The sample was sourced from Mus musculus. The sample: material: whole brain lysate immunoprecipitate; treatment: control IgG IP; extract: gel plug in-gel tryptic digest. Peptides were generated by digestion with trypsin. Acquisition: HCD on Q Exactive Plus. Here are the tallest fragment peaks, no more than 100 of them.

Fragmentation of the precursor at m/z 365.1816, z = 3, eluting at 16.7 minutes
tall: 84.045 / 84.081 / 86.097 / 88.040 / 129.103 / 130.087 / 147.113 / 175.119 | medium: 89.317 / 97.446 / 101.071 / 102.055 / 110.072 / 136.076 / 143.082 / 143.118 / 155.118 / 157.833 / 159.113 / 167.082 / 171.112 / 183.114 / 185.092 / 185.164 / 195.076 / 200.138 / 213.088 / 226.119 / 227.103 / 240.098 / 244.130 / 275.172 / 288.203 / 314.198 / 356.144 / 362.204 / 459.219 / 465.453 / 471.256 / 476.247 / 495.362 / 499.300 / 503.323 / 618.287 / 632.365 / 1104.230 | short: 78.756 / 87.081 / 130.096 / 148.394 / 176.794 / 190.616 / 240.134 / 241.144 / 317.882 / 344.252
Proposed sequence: DKNLM(ox)NSGAK
Conf.: very high
Formula: C43H76N14O17S | Precursor mass error: -0.4 ppm | Bonds covered: 6 of 9 | Protein's organism: Mus musculus | Observed mass: 1092.523 Da
Peak labels: {"immonium K-NH3": 84.081, "immonium L/I": 86.097, "a1": 88.040, "y1-H2O": 129.103, "y1-NH3": 130.087, "y1": 147.113, "y2-H2O": 200.138, "b2-H2O": 226.119, "b2-NH3": 227.103, "b2": 244.130, "y3": 275.172, "y4": 362.204, "y5-NH3": 459.219, "b4": 471.256, "y5": 476.247, "b5": 618.287}